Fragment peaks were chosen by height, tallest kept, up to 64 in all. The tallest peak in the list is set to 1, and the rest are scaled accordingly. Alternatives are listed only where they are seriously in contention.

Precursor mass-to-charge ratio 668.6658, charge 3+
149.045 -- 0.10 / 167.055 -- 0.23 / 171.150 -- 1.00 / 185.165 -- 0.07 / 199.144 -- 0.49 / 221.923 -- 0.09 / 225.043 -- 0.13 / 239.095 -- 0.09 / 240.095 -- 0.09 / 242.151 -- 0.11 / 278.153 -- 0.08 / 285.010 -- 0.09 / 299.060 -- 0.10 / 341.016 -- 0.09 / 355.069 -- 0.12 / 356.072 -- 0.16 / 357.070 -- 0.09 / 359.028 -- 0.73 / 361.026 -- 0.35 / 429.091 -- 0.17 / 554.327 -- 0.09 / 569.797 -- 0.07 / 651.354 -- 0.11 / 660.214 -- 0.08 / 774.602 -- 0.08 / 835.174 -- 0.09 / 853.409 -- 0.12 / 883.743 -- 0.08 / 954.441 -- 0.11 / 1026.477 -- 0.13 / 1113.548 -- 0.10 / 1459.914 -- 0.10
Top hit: VVLQNNSHSATGSSTAATMK (strong)
Modifications: none
Molecular formula: C81H138N26O31S
Mass error: +0.7 ppm
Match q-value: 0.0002
Protein: Uncharacterized protein (LtaPh_2205300, A0A640KGD8)
Organism: Leishmania tarentolae
Residues whose order the peaks leave open: L3-N5, N6-A10, G12-T18, M19-K20
Explained peaks: 171.150 a2, 199.144 b2, 278.153 y2, 554.327 b5, 651.354 b6-NH3, 853.409 y9, 954.441 y10

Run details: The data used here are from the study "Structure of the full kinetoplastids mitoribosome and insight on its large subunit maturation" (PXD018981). Species in the dataset: Leishmania tarentolae and Trypanosoma cruzi cruzi. Protease: trypsin. Measurements were performed with Q Exactive as the instrument.